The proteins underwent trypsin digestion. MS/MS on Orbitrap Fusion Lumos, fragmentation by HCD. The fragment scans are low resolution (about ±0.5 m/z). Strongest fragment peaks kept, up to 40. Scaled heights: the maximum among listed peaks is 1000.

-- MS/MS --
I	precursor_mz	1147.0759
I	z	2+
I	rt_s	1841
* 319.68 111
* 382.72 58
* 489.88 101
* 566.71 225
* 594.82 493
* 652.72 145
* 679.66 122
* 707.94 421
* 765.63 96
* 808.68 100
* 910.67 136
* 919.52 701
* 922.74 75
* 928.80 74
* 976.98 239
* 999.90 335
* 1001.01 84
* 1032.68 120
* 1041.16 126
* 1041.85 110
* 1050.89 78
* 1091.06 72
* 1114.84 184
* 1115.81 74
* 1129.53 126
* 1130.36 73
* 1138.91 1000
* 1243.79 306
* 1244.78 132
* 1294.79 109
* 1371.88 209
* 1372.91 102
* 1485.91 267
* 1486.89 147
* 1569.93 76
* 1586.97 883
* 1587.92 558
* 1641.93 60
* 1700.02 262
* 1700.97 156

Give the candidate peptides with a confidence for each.
LVEDHITNKEDAYIYAVGSR
Probability correct: 0.99

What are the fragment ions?
y7 765.63
y8 +Y 928.80
y9 +A 999.90
y10 +D 1114.84
y11 +E 1243.79
y12 +K 1371.88
y13 +N 1485.91
y14 +T 1586.97
y15 +I 1700.02
y18++ +EDH 1041.16
b7 808.68
b8 +N 922.74
b9 +K 1050.89
b11 +ED 1294.79
b14 +AYI 1641.93
y8-H2O 910.67
y14-NH3 1569.93
b9-H2O 1032.68
a6 679.66
y9 13C 1001.01
y10 13C 1115.81
y11 13C 1244.78
y12 13C 1372.91
y13 13C 1486.89
y14 13C 1587.92
y15 13C 1700.97

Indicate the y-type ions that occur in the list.
y7, y8, y9, y10, y11, y12, y13, y14, y15 and y18.